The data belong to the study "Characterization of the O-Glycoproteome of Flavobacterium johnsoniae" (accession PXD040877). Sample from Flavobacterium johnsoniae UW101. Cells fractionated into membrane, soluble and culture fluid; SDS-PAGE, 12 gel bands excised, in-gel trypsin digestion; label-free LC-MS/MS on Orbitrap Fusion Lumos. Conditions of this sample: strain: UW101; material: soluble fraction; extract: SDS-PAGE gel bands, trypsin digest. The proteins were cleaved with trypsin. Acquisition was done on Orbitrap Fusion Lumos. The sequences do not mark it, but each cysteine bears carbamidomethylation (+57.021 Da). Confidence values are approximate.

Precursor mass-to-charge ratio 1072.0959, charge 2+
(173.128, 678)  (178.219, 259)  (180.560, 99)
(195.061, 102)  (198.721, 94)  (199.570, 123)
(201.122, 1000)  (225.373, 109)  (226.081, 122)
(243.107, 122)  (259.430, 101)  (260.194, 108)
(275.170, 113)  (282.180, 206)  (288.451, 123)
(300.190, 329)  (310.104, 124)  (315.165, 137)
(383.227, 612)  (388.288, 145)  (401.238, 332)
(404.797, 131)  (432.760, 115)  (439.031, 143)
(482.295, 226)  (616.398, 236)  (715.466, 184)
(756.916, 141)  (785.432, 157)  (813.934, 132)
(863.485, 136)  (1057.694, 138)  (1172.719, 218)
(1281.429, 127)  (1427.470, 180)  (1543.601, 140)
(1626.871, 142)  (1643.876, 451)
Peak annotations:
  260.194 y2
  388.288 y3
  616.398 y5
  715.466 y6
  1057.694 y9
  1172.719 y10
  1643.876 y14
  201.122 b2
  300.190 b3
  401.238 b4
  1626.871 b15
  813.934 b15²⁺
  756.916 y13-NH3²⁺
  282.180 b3-H2O
  383.227 b4-H2O
  482.295 b5-H2O
  173.128 a2
  243.107 internal-NQ
  315.165 internal-TVN
Top candidate: TVVTVNQNDDLTKVVEKLK
ID confidence: confident
Could also be: none in contention
Modified residues: none
Molecular formula: C93H163N25O32
Mass error: -5.8 ppm
Explained intensity: 69%
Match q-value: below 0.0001
Protein's organism: Flavobacterium johnsoniae
Residues whose order the peaks leave open: T1-V2, N6-D9, L11-K13, L18-K19